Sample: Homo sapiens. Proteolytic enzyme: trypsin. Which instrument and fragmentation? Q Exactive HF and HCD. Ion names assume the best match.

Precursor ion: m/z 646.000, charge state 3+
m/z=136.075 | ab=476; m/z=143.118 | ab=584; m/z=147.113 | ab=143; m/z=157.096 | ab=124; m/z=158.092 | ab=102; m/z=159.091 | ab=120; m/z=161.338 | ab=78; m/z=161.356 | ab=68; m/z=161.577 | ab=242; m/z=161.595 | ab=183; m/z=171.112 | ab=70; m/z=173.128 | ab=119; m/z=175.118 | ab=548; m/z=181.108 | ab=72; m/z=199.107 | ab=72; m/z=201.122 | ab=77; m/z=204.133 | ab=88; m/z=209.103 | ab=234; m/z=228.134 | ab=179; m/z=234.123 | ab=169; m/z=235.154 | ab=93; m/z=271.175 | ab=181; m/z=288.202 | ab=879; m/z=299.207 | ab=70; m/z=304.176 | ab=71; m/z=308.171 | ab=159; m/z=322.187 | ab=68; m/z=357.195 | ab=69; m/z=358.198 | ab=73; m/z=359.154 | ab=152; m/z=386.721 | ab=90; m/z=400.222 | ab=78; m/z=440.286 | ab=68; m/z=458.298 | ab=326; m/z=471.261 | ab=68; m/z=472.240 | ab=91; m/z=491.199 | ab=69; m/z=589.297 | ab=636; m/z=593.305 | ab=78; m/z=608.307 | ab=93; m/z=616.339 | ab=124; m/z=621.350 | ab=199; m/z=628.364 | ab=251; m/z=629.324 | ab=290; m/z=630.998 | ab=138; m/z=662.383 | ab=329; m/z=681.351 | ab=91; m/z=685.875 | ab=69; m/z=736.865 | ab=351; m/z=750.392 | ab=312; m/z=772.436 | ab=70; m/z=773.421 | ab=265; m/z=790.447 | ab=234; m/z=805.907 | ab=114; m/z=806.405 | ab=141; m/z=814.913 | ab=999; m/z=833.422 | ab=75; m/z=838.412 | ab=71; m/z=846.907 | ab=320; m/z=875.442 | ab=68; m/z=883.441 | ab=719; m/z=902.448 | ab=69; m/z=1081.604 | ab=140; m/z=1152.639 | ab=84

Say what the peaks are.
y(1) +R 175.118; y(5) 616.339; y(10)++ 621.350; y(11)++ +E 685.875; y(12)++ +E 750.392; y(13)++ +E 814.913; y(14)++ +H 883.441; y(14)+++ 589.297; b(1) +[Carbamidomethyl]-I 171.112; b(2) +H 308.171; y(1)-NH3 158.092; y(13)-H2O++ 805.907; y(13)-NH3++ 806.405; a(1) 143.118

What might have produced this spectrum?
1. [Carbamidomethyl]-IHEEEVRELQEQLAR | highly likely, 85%